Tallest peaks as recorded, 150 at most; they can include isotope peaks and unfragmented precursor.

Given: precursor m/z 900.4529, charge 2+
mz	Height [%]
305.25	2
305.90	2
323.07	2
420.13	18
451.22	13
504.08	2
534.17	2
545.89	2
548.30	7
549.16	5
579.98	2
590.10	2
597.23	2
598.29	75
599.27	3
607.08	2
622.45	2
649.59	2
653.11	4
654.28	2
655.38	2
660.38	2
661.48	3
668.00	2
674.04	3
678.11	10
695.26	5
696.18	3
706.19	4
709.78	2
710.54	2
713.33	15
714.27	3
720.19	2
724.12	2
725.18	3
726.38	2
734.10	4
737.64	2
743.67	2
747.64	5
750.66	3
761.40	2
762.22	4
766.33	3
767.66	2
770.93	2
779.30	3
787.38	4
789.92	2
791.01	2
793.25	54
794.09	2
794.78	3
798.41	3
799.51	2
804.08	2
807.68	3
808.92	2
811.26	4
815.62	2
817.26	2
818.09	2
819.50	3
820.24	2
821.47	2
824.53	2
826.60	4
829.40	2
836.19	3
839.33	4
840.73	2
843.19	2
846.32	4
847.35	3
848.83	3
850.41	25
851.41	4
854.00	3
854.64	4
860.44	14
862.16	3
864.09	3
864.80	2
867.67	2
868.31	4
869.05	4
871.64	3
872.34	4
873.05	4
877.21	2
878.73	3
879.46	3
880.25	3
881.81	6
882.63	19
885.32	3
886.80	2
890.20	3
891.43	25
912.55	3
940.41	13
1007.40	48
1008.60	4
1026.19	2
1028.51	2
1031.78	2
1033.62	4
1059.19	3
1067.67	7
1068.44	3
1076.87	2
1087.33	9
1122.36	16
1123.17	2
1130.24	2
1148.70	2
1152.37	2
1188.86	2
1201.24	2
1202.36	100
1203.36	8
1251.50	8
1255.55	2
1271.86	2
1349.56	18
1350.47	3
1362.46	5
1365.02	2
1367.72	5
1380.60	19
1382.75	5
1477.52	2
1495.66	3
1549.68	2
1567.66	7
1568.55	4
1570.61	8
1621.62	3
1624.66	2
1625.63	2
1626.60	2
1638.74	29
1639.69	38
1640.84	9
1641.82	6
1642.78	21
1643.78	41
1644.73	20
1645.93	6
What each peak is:
y1	451.22
y2	598.29
y3	713.33
y4	860.44
y5	1007.40
y6	1122.36
y7	1251.50
y8	1380.60
b1	420.13
b3	678.11
b4	793.25
b5	940.41
b6	1087.33
b7	1202.36
b8	1349.56
y3-H2O	695.26
y8-H2O	1362.46
precursor-H2O²⁺	891.43
y2 M+1	599.27
y3-H2O M+1	696.18
y3 M+1	714.27
b4 M+1	794.09
y5 M+1	1008.60
y6 M+1	1123.17
b7 M+1	1203.36
b8 M+1	1350.47
Possible identities:
- (tmtpro)-DEEDFFDFK(tmtpro)	99%
Bond coverage: 8 of 8
Taxon: Homo sapiens

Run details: Organism: Homo sapiens. Sample conditions: strain: THP-1; material: cells, anti-FLAG immunoprecipitate; treatment: anti-FLAG pull-down; mixed bait: parental, FLAG-KANSL2, FLAG-KANSL3, FLAG-KAT8. Proteolytic enzyme: trypsin. The peptide ions were fragmented by CID; the mass spectrometer was Orbitrap Fusion Lumos. Low-resolution MS/MS; allow 0.5 m/z on fragment masses.